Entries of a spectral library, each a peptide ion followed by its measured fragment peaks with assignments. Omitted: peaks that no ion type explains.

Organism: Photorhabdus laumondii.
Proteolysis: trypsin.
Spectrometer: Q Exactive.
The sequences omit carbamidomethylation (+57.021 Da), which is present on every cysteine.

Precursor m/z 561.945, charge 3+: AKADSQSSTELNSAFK
[
mz 120.0811 | ab 20.83 | annotation immonium F
mz 129.1025 | ab 100.00 | annotation y1-H2O+
mz 130.0869 | ab 8.39 | annotation y1-NH3+
mz 147.1130 | ab 19.21 | annotation y1+
mz 187.0715 | ab 6.41 | annotation AD internal
mz 200.1394 | ab 19.38 | annotation b2+
mz 203.1025 | ab 7.42 | annotation TE-CO internal
mz 216.0979 | ab 11.85 | annotation SQ internal
mz 228.1352 | ab 7.46 | annotation LN internal
mz 231.0977 | ab 9.10 | annotation TE internal
mz 273.1194 | ab 8.39 | annotation NSA internal
mz 292.1457 | ab 6.15 | annotation b6-H2O++
mz 294.1813 | ab 21.86 | annotation y2+
mz 301.1511 | ab 10.24 | annotation b6++
mz 335.6625 | ab 7.56 | annotation b7-H2O++
mz 344.6670 | ab 5.56 | annotation b7++
mz 365.2191 | ab 9.58 | annotation y3+
mz 386.2040 | ab 11.45 | annotation b4+
mz 402.1609 | ab 5.67 | annotation ADSQ internal
mz 452.2525 | ab 19.68 | annotation y4+
mz 473.2395 | ab 6.85 | annotation b5+
mz 549.2726 | ab 7.26 | annotation y5-NH3+
mz 566.2950 | ab 39.92 | annotation y5+
mz 601.2953 | ab 14.66 | annotation b6+
mz 670.3145 | ab 9.94 | annotation b7-H2O+
mz 679.3773 | ab 58.59 | annotation y6+
mz 688.3251 | ab 12.76 | annotation b7+
mz 757.3452 | ab 7.40 | annotation b8-H2O+
mz 775.3539 | ab 6.59 | annotation b8+
mz 790.4117 | ab 7.64 | annotation y7-H2O+
mz 808.4202 | ab 42.36 | annotation y7+
mz 858.3953 | ab 6.27 | annotation b9-H2O+
mz 909.4668 | ab 36.28 | annotation y8+
mz 996.4993 | ab 14.14 | annotation y9+
mz 1005.4503 | ab 10.19 | annotation b10+
mz 1083.5339 | ab 8.57 | annotation y10+
]
Confidence: 0.99

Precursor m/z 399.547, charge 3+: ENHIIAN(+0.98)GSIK
[
mz 84.0452 | ab 6.18 | annotation immonium E-H2O
mz 84.0815 | ab 10.93 | annotation immonium K-NH3
mz 86.0972 | ab 100.00 | annotation immonium L/I
mz 102.0556 | ab 7.88 | annotation a1+
mz 110.0718 | ab 16.32 | annotation immonium H
mz 129.1025 | ab 14.12 | annotation y1-H2O+
mz 130.0866 | ab 7.66 | annotation y1-NH3+
mz 145.0609 | ab 1.82 | annotation GS internal
mz 147.1129 | ab 16.17 | annotation y1+
mz 242.0774 | ab 4.71 | annotation N(+0.98)GS-H2O internal
mz 251.1501 | ab 2.84 | annotation HI internal
mz 252.1096 | ab 2.45 | annotation NH internal
mz 260.0878 | ab 6.30 | annotation N(+0.98)GS internal
mz 260.1418 | ab 2.73 | annotation y5++
mz 260.1967 | ab 6.82 | annotation y2+
mz 347.2281 | ab 3.90 | annotation y3+
mz 363.1412 | ab 29.52 | annotation b3-H2O+
mz 373.1723 | ab 2.17 | annotation N(+0.98)GSI internal
mz 381.1518 | ab 26.17 | annotation b3+
mz 386.2404 | ab 2.56 | annotation y4-H2O+
mz 404.2503 | ab 16.96 | annotation y4+
mz 466.2422 | ab 3.71 | annotation a4+
mz 476.2257 | ab 29.98 | annotation b4-H2O+
mz 494.2365 | ab 14.56 | annotation b4+
mz 501.2652 | ab 4.61 | annotation y5-H2O+
mz 502.2506 | ab 3.09 | annotation y5-NH3+
mz 519.2780 | ab 40.94 | annotation y5+
mz 572.3027 | ab 4.78 | annotation y6-H2O+
mz 589.3093 | ab 13.77 | annotation b5-H2O+
mz 590.3143 | ab 30.35 | annotation y6+
mz 607.3167 | ab 2.92 | annotation b5+
mz 703.3960 | ab 2.13 | annotation y7+
]
Confidence: 0.99

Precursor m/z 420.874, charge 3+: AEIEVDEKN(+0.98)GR
[
mz 102.0555 | ab 53.17 | annotation immonium E
mz 173.0923 | ab 100.00 | annotation a2+
mz 175.1189 | ab 7.07 | annotation y1+
mz 201.0872 | ab 59.13 | annotation b2+
mz 215.1392 | ab 47.63 | annotation EI-CO internal
mz 225.1228 | ab 6.29 | annotation EI-H2O internal
mz 232.1406 | ab 46.29 | annotation y2+
mz 243.1341 | ab 49.27 | annotation EI internal
mz 293.6507 | ab 22.91 | annotation y5-H2O++
mz 302.6563 | ab 12.09 | annotation y5++
mz 347.1672 | ab 23.01 | annotation y3+
mz 360.1702 | ab 15.91 | annotation y6++
mz 409.7042 | ab 40.04 | annotation y7++
mz 465.2201 | ab 33.52 | annotation y8-H2O++
mz 474.2258 | ab 40.43 | annotation y8++
mz 475.2663 | ab 13.75 | annotation y4+
mz 530.7677 | ab 37.35 | annotation y9++
mz 595.2932 | ab 6.26 | annotation y10++
mz 604.3054 | ab 22.88 | annotation y5+
mz 719.3320 | ab 51.71 | annotation y6+
mz 818.4004 | ab 43.70 | annotation y7+
mz 947.4437 | ab 20.46 | annotation y8+
]
Confidence: 0.99